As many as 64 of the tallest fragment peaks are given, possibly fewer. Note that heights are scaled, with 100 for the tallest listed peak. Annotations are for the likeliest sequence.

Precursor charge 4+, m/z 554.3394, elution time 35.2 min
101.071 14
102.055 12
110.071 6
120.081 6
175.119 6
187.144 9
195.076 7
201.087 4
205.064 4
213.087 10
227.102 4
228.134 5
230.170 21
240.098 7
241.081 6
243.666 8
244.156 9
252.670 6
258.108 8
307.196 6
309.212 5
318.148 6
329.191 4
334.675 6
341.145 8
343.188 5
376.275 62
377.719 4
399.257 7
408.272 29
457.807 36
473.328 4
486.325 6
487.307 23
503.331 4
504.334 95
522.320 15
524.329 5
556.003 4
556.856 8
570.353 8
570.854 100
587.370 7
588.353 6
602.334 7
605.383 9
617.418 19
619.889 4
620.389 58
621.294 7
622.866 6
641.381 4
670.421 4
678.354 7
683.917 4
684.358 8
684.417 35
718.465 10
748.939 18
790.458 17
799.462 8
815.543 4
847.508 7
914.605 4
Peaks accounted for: y1 +K(+229.16) 376.275, y2 +Q 504.334, y2^2 252.670, y3 +I 617.418, y3^2 309.212, y4 +T 718.465, y5 +E 847.508, b3 +(+229.16)-IK(+229.16)D 815.543, b3^2 408.272, b4 +V 914.605, b4^2 457.807, b6^2 +PE 570.854, b7^2 +V 620.389, b8^2 +Q 684.417, b9^2 +E 748.939, b10^2 +T 799.462, y2-H2O 486.325, y2-NH3 487.307, y2-NH3^2 244.156, b10-H2O^2 790.458, internal-PE 227.102, internal-VQ 228.134, internal-QE-H2O 240.098, internal-QE 258.108, Q immonium 101.071, E immonium 102.055, intact tag 230.170
Top candidate: (+229.16)-IK(+229.16)DVPEVQETIQK(+229.16), probability 0.99
PTMs: a TMT 6/10/11-plex tag on the N-terminus, a TMT 6/10/11-plex tag on K2 and a TMT 6/10/11-plex tag on K13
Explained intensity: 73%
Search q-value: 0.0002
Species: Oceanidesulfovibrio marinus
Stretches of unproven order: I1-D3, P5-E6

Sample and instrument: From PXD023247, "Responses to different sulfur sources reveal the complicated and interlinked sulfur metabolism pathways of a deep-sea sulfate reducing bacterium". Species: Oceanidesulfovibrio marinus. Experimental condition: run type: fraction series; strain: CS1; material: cells. Peptides were generated by digestion with trypsin. Precursors were fragmented using HCD; instrument: Q Exactive Plus.